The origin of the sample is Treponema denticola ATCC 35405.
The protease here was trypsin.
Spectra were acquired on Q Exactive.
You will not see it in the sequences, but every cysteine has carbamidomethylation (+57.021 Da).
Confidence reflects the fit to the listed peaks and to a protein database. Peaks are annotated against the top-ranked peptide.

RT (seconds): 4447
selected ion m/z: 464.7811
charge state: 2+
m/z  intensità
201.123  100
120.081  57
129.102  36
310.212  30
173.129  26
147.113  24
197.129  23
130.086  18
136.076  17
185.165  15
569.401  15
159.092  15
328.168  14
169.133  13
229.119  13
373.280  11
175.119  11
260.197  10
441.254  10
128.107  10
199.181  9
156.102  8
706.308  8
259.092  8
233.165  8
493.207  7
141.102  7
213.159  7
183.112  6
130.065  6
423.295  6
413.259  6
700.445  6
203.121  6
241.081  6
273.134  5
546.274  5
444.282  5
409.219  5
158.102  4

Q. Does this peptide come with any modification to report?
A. The answer is no.

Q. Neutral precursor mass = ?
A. The calculation (m/z − 1.00728) × 2 returns 927.548 Da.

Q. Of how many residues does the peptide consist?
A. 8 residues.

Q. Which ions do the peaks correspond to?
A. a_2 at 201.12; y_1-H2O at 129.10; PVL internal at 310.21; y_1 at 147.11; y_1-NH3 at 130.09; y_5 at 569.40; MPV internal at 328.17; b_2 at 229.12; y_3 at 373.28; y_2 at 260.20; IMPV internal at 441.25; PVLI internal at 423.30; y_6 at 700.45

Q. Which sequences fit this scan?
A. DIMPVLIK
Conf.: confident

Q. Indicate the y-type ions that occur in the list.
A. y1, y2, y3, y5 and y6.

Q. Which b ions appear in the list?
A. b2.

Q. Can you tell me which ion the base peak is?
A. The peak at m/z 201.123 belongs to a_2, i.e. the first 2 residues (DI), charge 1+, minus CO.

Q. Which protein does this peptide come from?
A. Mannosylglycerate hydrolase MGH1-like glycoside hydrolase domain-containing protein (TDE_0996, Q73P04), residues 138 to 145.